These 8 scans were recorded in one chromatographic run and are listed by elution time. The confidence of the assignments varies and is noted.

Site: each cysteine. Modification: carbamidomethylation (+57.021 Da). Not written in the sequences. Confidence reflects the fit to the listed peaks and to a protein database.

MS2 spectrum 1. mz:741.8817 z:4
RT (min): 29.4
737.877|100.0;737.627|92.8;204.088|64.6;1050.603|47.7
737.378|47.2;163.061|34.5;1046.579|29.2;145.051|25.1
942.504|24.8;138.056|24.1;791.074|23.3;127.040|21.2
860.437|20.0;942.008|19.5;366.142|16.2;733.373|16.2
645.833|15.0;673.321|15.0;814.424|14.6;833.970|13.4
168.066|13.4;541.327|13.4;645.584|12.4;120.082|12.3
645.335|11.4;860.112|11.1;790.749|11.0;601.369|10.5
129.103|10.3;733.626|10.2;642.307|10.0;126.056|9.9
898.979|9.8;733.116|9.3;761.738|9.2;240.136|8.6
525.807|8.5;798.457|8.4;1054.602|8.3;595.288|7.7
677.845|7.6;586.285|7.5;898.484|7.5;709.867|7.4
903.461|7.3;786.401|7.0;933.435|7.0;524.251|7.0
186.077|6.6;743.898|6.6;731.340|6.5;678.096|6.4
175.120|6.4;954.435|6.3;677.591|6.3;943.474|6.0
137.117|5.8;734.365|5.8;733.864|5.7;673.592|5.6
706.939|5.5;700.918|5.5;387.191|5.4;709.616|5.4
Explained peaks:
* 175.120 = y1 +R
* 601.369 = y5
* 541.327 = y10 2+
* 798.457 = y15 2+
* 833.970 = y16 2+ +A
* 898.484 = y17 2+ +E
* 942.008 = y18 2+ +S
* 761.738 = y23 3+
* 790.749 = y24 3+ +S
* 814.424 = y25 3+ +A
* 860.112 = y26 3+ +H
* 645.335 = y26 4+
* 677.591 = y27 4+ +E
* 709.616 = y28 4+ +K
* 387.191 = b3 +EKE
* 524.251 = b4 +H
* 595.288 = b5 +A
* 954.435 = b10
* 240.136 = b2-H2O
* 933.435 = b19-H2O 2+
* 737.378 = precursor-H2O 4+
* 737.627 = precursor-NH3 4+
* 645.584 = y26 4+ 13C
* 645.833 = y26 4+ 13C2
* 677.845 = y27 4+ 13C
* 678.096 = y27 4+ 13C2
* 709.867 = y28 4+ 13C
* 737.877 = precursor-NH3 4+ 13C
* 898.979 = y17 2+ 13C
* 942.504 = y18 2+ 13C
Proposed sequence: EKEHASGSGAQSEAAGRTEPTGPKLEALR, probability 0.90

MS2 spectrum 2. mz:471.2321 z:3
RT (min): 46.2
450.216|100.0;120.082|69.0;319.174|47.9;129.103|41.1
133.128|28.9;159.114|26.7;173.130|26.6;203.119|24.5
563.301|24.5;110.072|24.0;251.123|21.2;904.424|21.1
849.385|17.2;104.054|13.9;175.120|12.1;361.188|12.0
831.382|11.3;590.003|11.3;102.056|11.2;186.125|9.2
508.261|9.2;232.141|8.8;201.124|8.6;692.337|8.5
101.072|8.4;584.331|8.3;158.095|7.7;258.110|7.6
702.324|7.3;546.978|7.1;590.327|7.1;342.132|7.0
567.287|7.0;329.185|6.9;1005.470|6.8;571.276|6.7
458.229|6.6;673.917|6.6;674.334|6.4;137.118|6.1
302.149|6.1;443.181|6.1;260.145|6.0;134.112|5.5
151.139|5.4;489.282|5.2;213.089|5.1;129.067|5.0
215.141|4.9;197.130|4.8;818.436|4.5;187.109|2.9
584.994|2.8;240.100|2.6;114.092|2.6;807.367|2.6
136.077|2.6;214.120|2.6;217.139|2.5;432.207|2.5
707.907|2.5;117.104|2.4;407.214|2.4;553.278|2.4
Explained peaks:
* 175.120 = y1 +R
* 232.141 = y2 +G
* 319.174 = y3 +S
* 450.216 = y4 +M
* 563.301 = y5 +I
* 692.337 = y6 +E
* 807.367 = y7 +D
* 904.424 = y8 +P
* 1005.470 = y9 +T
* 567.287 = y10 2+ +K
* 407.214 = b3 +FMK
* 508.261 = b4 +T
* 849.385 = b7 +PDE
* 158.095 = y1-NH3
* 302.149 = y3-NH3
* 432.207 = y4-H2O
* 674.334 = y6-H2O
* 831.382 = b7-H2O
* 251.123 = a2
* 213.089 = internal PD
* 260.145 = internal MK
* 342.132 = internal PDE
* 443.181 = internal TPDE
* 102.056 = imm. E
* 104.054 = imm. M
* 120.082 = imm. F
Proposed sequence: FMKTPDEIMSGR, probability 0.99

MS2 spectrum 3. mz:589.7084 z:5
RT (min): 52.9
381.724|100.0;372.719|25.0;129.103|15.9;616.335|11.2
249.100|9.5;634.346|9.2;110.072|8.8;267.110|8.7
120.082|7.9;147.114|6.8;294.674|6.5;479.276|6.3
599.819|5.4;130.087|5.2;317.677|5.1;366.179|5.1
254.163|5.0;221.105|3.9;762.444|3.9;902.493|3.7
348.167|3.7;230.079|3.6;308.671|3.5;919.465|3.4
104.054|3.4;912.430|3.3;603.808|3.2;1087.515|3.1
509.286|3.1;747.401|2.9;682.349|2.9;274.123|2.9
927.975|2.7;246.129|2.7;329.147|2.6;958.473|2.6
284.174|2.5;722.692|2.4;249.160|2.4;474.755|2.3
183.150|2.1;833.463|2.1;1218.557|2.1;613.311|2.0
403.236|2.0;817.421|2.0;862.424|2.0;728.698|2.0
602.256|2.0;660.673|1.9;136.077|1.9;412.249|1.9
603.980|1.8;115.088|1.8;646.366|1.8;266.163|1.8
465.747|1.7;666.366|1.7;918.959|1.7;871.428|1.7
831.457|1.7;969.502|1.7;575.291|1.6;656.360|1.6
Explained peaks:
* 147.114 = y1 +K
* 284.174 = y2 +H
* 509.286 = y4 +PQ
* 762.444 = y6 +PR
* 381.724 = y6 2+
* 682.349 = y11 2+
* 660.673 = y16 3+
* 267.110 = b2 +EH
* 366.179 = b3 +V
* 613.311 = b10 2+
* 871.428 = b14 2+
* 927.975 = b15 2+ +L
* 129.103 = y1-H2O
* 130.087 = y1-NH3
* 266.163 = y2-H2O
* 249.100 = b2-H2O
* 348.167 = b3-H2O
* 833.463 = b7-H2O
* 474.755 = b8-NH3 2+
* 862.424 = b14-H2O 2+
* 918.959 = b15-H2O 2+
* 919.465 = b15-NH3 2+
* 230.079 = internal ND
* 246.129 = internal IC-CO
* 254.163 = internal PR
* 274.123 = internal IC
* 329.147 = internal VND
* 479.276 = internal PRPQ
* 616.335 = internal PRPQH
* 104.054 = imm. M
* 110.072 = imm. H
* 120.082 = imm. F
Proposed sequence: EHVKPLFNMEDKICLVNDPRPQHK, probability 0.90

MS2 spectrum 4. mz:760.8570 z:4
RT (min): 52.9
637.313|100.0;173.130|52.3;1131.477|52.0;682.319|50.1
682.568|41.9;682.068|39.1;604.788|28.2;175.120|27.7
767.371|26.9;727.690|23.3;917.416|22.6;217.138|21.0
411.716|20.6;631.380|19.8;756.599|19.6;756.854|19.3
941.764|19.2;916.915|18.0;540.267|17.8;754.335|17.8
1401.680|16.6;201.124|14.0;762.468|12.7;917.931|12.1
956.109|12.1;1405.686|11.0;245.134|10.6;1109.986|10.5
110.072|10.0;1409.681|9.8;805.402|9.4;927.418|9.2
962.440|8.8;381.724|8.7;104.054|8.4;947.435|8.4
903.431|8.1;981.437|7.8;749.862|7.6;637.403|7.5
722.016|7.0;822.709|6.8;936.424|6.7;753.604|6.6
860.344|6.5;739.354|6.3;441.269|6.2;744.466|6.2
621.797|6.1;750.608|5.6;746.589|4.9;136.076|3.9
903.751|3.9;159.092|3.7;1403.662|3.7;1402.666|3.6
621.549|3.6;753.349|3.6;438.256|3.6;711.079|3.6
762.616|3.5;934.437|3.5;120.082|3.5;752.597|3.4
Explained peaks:
* 175.120 = y1 +R
* 411.716 = y6 2+
* 540.267 = y8 2+ +QE
* 604.788 = y9 2+ +E
* 767.371 = y12 2+ +PLD
* 637.313 = y15 3+ +YGR
* 727.690 = y17 3+ +RD
* 682.068 = y21 4+
* 947.435 = y22 3+ +D
* 201.124 = b2 +SL
* 860.344 = b7
* 1131.477 = b9 +RD
* 754.335 = b12 2+ +YGR
* 916.915 = b15 2+ +PLD
* 981.437 = b16 2+ +E
* 1109.986 = b18 2+ +QE
* 805.402 = y6-NH3
* 934.437 = y7-NH3
* 173.130 = a2
* 756.599 = precursor-NH3 4+
* 120.082 = imm. F
* 136.076 = imm. Y
* 159.092 = imm. W
* 682.319 = y21 4+ 13C
* 682.568 = y21 4+ 13C2
* 756.854 = precursor-NH3 4+ 13C
* 917.416 = b15 2+ 13C
Proposed sequence: SLDNEWDRDYGRPLDEQESQFRER, probability 0.90

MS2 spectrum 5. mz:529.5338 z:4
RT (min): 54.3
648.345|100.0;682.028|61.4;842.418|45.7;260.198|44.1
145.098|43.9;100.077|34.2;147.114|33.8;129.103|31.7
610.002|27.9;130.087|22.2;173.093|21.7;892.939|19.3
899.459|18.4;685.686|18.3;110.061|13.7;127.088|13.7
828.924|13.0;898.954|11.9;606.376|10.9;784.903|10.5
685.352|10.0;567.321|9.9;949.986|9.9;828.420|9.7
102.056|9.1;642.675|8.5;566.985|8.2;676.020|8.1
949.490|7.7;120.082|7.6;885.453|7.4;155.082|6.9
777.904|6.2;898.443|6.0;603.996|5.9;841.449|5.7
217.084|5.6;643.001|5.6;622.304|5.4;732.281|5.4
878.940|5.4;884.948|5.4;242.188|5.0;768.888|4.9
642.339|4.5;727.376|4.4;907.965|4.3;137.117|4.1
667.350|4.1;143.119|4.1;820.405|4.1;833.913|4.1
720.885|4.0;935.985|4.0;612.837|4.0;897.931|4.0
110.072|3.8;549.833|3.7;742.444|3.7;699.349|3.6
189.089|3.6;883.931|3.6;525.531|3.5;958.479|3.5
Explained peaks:
* 147.114 = y1 +K
* 260.198 = y2 +L
* 549.833 = y9 2+
* 606.376 = y10 2+ +I
* 566.985 = y14 3+
* 610.002 = y15 3+ +E
* 648.345 = y16 3+ +D
* 682.028 = y17 3+ +T
* 173.093 = b2 +AT
* 129.103 = y1-H2O
* 130.087 = y1-NH3
* 242.188 = y2-H2O
* 155.082 = b2-H2O
* 145.098 = a2
* 189.089 = internal TD-CO
* 217.084 = internal TD
* 102.056 = imm. E
* 567.321 = y14 3+ 13C
Proposed sequence: ATDETDRDIIREPLTELK, probability 0.90

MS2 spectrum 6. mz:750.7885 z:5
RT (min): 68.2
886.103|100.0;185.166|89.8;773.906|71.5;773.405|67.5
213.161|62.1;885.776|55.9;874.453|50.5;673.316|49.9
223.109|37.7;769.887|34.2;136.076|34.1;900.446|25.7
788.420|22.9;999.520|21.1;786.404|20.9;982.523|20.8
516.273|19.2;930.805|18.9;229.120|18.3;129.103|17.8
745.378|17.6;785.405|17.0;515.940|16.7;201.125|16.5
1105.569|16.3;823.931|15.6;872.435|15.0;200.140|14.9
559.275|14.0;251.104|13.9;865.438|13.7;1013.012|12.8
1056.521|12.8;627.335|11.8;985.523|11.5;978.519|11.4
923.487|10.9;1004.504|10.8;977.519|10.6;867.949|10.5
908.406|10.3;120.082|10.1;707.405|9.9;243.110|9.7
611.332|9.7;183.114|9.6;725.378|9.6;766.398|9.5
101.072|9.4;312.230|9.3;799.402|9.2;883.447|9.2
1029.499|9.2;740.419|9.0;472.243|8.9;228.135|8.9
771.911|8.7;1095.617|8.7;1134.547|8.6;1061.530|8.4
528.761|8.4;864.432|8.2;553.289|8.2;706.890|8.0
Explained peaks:
* 707.405 = y6
* 999.520 = y8 +YE
* 773.405 = y13 2+
* 515.940 = y13 3+
* 823.931 = y14 2+ +T
* 874.453 = y15 2+ +T
* 885.776 = y22 3+
* 213.161 = b2 +LV
* 312.230 = b3 +V
* 627.335 = b6 +EEG
* 740.419 = b7 +L
* 982.523 = b9 +NQ
* 1095.617 = b10 +L
* 129.103 = y1-H2O
* 865.438 = y15-H2O 2+
* 185.166 = a2
* 101.072 = imm. Q
* 120.082 = imm. F
* 136.076 = imm. Y
* 516.273 = y13 3+ 13C
* 773.906 = y13 2+ 13C
* 886.103 = y22 3+ 13C
Proposed sequence: LVVEEGLNQLPYKECMVTTPTGYKYEGVKFEK, probability 0.90

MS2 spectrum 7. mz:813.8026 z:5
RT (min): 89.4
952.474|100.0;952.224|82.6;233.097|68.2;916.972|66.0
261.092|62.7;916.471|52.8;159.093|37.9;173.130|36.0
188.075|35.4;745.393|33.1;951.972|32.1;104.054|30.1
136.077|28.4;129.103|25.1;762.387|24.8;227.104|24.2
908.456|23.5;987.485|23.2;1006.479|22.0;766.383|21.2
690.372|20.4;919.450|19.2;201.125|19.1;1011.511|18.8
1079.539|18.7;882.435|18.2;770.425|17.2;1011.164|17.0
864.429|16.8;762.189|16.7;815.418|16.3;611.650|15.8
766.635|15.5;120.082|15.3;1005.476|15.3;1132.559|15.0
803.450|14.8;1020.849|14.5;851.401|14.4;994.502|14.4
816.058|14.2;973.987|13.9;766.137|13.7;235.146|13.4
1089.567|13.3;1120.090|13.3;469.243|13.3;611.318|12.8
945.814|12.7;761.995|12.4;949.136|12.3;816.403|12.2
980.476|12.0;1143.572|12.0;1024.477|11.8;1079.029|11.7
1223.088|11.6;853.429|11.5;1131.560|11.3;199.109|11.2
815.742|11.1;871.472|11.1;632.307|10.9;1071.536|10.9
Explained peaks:
* 690.372 = y6
* 803.450 = y7 +L
* 916.471 = y16 2+
* 611.318 = y16 3+
* 973.987 = y17 2+ +D
* 1131.560 = y20 2+ +DSL
* 1020.849 = y27 3+
* 261.092 = b2 +ME
* 1005.476 = b8
* 129.103 = y1-H2O
* 815.418 = y14-H2O 2+
* 233.097 = a2
* 469.243 = internal PENK
* 632.307 = internal PENKY
* 745.393 = internal PENKYL
* 104.054 = imm. M
* 120.082 = imm. F
* 136.077 = imm. Y
* 611.650 = y16 3+ 13C
* 916.972 = y16 2+ 13C
Proposed sequence: MEPENKYLPELMAEKDSLDPSFTHAM(ox)QLLTAEIEK, probability 0.60 or none of these, probability 0.40

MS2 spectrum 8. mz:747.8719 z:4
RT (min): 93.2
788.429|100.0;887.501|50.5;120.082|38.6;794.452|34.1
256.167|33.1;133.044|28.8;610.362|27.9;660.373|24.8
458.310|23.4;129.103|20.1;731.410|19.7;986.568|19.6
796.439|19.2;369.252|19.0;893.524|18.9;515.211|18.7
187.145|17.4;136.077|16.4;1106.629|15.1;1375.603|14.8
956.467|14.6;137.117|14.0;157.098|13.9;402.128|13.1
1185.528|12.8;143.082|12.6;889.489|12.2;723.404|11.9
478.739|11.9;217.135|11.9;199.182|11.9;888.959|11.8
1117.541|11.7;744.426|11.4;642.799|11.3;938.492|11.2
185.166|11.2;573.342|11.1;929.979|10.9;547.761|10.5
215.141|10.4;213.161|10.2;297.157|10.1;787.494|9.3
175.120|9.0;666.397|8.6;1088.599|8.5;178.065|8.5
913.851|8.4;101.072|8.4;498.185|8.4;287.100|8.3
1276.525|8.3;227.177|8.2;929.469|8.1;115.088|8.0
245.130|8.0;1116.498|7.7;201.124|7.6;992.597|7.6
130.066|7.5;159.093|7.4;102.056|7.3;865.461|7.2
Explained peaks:
* 175.120 = y1 +R
* 458.310 = y4 +GII
* 573.342 = y5 +D
* 660.373 = y6 +S
* 731.410 = y7 +A
* 788.429 = y8 +G
* 887.501 = y9 +V
* 986.568 = y10 +V
* 610.362 = b6
* 796.439 = b7 +W
* 956.467 = b8 +C
* 1116.498 = b9 +C
* 1276.525 = b10 +C
* 1375.603 = b11 +V
* 256.167 = internal VVG
* 287.100 = internal DNG
* 297.157 = internal PAQ
* 369.252 = internal IVVG
* 402.128 = internal DNGD
* 101.072 = imm. Q
* 133.044 = imm. C(cam)
* 159.093 = imm. W
Proposed sequence: LPAQSIWCCCVLDNGDIVVGASDGIIR, probability 0.99

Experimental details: The sample derives from Homo sapiens. Recorded for this sample: extract: whole proteome; method: triplex SILAC (light/medium/heavy), basic reversed-phase fractionation, Q Exactive; silac mix: light DMSO, medium lenalidomide 1 uM, heavy lenalidomide 10 uM; fraction: 16. Proteolysis was carried out with trypsin. The spectra were recorded with HCD fragmentation.